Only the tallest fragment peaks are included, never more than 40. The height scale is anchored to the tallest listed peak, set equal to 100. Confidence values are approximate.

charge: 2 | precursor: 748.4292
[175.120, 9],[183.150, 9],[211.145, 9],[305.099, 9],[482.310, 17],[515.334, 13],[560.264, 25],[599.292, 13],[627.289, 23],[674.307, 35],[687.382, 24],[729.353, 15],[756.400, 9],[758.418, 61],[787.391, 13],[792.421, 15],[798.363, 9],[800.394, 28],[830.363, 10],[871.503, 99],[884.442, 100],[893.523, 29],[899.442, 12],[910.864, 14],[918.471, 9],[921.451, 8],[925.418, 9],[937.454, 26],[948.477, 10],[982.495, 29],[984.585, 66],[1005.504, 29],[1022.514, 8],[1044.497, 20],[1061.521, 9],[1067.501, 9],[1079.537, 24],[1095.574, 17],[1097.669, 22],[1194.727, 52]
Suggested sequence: ATEPLIIAGDLNLR (secure, 99%)
Molecular formula: C66H114N18O21
Theoretical neutral mass: 1494.8406 Da
Bonds covered: 8 of 13
Source protein: Endonuclease/exonuclease/phosphatase domain-containing protein (BN1205_002750, B6KHC4)
Residues: 408-421
Precursor neutral mass: 1494.844 Da
Assignments:
m/z 175.120: y1
m/z 515.334: y4
m/z 687.382: y6
m/z 758.418: y7
m/z 871.503: y8
m/z 984.585: y9
m/z 1097.669: y10
m/z 1194.727: y11

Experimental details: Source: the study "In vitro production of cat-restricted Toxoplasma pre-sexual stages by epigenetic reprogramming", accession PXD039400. Species listed for the study: Homo sapiens and Toxoplasma gondii RH. Recorded for this sample: strain: RH AP2XII-1 mAID / AP2XI-2 mAID; material: infected human foreskin fibroblast cells; genotype: AP2XII-1 and AP2XI-2 conditional double knockdown (auxin-inducible degron); treatment: indole-3-acetic acid (AP2 depletion); time: 48 h; medium: DMEM with 10% fetal bovine serum. Proteins were cut into peptides with trypsin. The spectra were recorded on Q Exactive HF.